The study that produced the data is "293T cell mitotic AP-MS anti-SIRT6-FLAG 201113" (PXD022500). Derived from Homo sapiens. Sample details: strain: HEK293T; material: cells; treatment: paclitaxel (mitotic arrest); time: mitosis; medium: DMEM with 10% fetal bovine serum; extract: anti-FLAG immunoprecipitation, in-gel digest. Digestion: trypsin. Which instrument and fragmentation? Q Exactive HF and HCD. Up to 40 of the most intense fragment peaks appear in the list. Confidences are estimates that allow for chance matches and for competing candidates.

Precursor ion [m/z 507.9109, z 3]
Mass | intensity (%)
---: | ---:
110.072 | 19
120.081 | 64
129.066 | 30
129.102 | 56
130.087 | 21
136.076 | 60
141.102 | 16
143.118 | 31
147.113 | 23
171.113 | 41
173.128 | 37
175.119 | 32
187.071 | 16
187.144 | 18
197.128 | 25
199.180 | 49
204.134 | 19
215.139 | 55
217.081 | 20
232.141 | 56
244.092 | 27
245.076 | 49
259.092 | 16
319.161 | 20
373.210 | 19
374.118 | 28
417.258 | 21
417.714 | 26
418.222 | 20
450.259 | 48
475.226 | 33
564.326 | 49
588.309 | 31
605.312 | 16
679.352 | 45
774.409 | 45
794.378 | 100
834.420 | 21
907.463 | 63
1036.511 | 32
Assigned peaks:
175.119 y1 +R
232.141 y2 +G
417.258 y3 +K[+57.0215]
564.326 y4 +F
679.352 y5 +D
794.378 y6 +D
907.463 y7 +I
1036.511 y8 +E
171.113 b2 +IG
143.118 a2
244.092 int GAD
374.118 int DEE
120.081 immonium F
Proposed peptides:
1. IGADEEIDDFK[+57.0215]GR (confidence 0.90)
PTMs: carbamidomethylation on K11; Error: +0.1 ppm; Intensity explained: 42%; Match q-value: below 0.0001; Source protein: Peptidyl-prolyl cis-trans isomerase-like 4 (PPIL4, Q8WUA2); Taxon: Homo sapiens; Measured neutral mass: 1520.711 Da; Order not fixed by the main ion series: I1-G2, A3-E5